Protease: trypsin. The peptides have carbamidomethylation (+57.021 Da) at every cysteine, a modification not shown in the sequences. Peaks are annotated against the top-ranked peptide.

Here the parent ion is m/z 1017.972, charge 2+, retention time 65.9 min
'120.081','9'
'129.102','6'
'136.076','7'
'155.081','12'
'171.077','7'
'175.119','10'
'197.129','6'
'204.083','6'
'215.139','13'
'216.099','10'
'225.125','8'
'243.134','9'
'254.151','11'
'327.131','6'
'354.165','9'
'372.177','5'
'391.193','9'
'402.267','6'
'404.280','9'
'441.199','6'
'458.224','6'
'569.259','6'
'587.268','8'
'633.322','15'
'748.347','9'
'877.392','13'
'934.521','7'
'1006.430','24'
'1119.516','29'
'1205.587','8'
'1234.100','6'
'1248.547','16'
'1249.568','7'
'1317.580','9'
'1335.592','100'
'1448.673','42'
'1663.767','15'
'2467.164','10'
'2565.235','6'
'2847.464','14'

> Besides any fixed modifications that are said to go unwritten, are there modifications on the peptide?
Yes. To report: deamidation on Q10.

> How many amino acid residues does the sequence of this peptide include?
17 residues.

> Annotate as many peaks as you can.
y1 = 175.12 | y3 = 391.19 | y5 = 633.32 | y6 = 748.35 | y7 = 877.39 | y8 = 1006.43 | y9 = 1119.52 | y11 = 1335.59 | y12 = 1448.67 | y14 = 1663.77 | b2 = 243.13 | b3 = 372.18 | b5 = 587.27 | y11-H2O = 1317.58 | b2-H2O = 225.13 | b3-H2O = 354.17 | b4-H2O = 441.20 | b5-H2O = 569.26 | a2 = 215.14 | int. SQ = 216.10 | int. LESQ = 458.22

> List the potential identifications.
#1 ELESQISELQ(deam)EDLESER (confidence 99%)

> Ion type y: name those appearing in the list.
y1, y3, y5, y6, y7, y8, y9, y11, y12 and y14.